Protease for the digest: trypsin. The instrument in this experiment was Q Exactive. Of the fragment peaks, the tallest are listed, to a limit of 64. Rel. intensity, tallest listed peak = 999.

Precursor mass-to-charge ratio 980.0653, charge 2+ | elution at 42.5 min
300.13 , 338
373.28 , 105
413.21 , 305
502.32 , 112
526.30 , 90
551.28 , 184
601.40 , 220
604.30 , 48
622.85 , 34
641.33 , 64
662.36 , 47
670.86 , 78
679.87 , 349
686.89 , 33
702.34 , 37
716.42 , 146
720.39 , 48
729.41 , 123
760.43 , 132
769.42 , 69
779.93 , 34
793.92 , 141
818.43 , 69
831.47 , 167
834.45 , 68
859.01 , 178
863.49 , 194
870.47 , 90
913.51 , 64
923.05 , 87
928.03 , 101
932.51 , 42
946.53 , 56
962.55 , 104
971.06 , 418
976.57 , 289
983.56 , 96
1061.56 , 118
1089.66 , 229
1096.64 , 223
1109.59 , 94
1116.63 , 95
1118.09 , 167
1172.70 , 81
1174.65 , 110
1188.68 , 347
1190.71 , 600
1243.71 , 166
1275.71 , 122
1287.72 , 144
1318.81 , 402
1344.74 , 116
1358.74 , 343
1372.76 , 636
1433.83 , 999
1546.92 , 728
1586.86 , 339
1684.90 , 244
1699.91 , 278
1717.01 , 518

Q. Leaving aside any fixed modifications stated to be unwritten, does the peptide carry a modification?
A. No, nothing to report.

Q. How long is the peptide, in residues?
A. It contains 17 residues.

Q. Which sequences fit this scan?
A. NQGLIDKTLLFDVELLK [confident]

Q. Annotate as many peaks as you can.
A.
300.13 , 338 [b3]
373.28 , 105 [y3]
413.21 , 305 [b4]
502.32 , 112 [y4]
526.30 , 90 [b5]
551.28 , 184 [none]
601.40 , 220 [y5]
604.30 , 48 [none]
622.85 , 34 [none]
641.33 , 64 [b6]
662.36 , 47 [none]
670.86 , 78 [b12-H2O^2]
679.87 , 349 [b12^2]
686.89 , 33 [none]
702.34 , 37 [none]
716.42 , 146 [y6]
720.39 , 48 [b13-H2O^2]
729.41 , 123 [b13^2]
760.43 , 132 [none]
769.42 , 69 [b7]
779.93 , 34 [none]
793.92 , 141 [b14^2]
818.43 , 69 [none]
831.47 , 167 [none]
834.45 , 68 [none]
859.01 , 178 [y15^2]
863.49 , 194 [y7]
870.47 , 90 [b8]
913.51 , 64 [none]
923.05 , 87 [y16^2]
928.03 , 101 [none]
932.51 , 42 [none]
946.53 , 56 [none]
962.55 , 104 [none]
971.06 , 418 [precursor-H2O^2]
976.57 , 289 [y8]
983.56 , 96 [b9]
1061.56 , 118 [none]
1089.66 , 229 [y9]
1096.64 , 223 [b10]
1109.59 , 94 [none]
1116.63 , 95 [none]
1118.09 , 167 [none]
1172.70 , 81 [y10-H2O]
1174.65 , 110 [none]
1188.68 , 347 [none]
1190.71 , 600 [y10]
1243.71 , 166 [b11]
1275.71 , 122 [none]
1287.72 , 144 [none]
1318.81 , 402 [y11]
1344.74 , 116 [none]
1358.74 , 343 [b12]
1372.76 , 636 [none]
1433.83 , 999 [y12]
1546.92 , 728 [y13]
1586.86 , 339 [b14]
1684.90 , 244 [none]
1699.91 , 278 [b15]
1717.01 , 518 [y15]
Looks chimeric with: EAPVGFTPPQLDPNTPSPIFAGSTGGLLR/3 at m/z 979.51, with y8 760.43, y9 831.47, y12 1188.68, y13 1275.71, y14 1372.76, y17 1684.90